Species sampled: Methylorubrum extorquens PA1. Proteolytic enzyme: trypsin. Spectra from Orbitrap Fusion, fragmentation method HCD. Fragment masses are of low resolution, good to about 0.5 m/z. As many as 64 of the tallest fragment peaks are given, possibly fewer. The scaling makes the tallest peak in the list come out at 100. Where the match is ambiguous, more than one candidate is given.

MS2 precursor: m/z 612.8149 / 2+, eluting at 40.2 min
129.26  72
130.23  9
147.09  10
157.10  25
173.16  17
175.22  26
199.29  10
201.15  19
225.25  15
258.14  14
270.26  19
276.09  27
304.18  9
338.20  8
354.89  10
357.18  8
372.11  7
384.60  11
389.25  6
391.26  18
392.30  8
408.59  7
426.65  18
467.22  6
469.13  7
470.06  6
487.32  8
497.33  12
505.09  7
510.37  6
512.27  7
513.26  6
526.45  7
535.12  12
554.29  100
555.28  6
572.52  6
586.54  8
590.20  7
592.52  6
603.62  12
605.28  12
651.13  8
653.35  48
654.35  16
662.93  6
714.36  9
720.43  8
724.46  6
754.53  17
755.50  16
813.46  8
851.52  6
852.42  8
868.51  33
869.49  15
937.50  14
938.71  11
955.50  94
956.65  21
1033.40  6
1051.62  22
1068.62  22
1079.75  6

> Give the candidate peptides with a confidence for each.
GVLSNTVYSER - almost certain

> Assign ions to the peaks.
129.26 (a2+), 157.10 (b2+), 175.22 (y1+), 270.26 (b3+), 304.18 (y2+), 357.18 (b4+), 391.26 (y3+), 535.12 (y9++), 554.29 (y4+), 572.52 (b6+), 653.35 (y5+), 654.35 (y5+ 13C), 754.53 (y6+), 851.52 (y7-NH3+), 868.51 (y7+), 869.49 (y7+ 13C), 937.50 (y8-H2O+), 955.50 (y8+), 956.65 (y8+ 13C), 1068.62 (y9+)

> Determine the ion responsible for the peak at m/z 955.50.
m/z 955.50 is due to y8+, that is, the last 8 residues (SNTVYSER), charge 1+.

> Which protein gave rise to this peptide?
YcaO-like family protein (KEC54_15110, A0AAX3WAH0), residues 379 to 389; it is shared, with other genes numbering 1.

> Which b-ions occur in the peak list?
b2, b3, b4 and b6.

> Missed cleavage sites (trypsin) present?
No.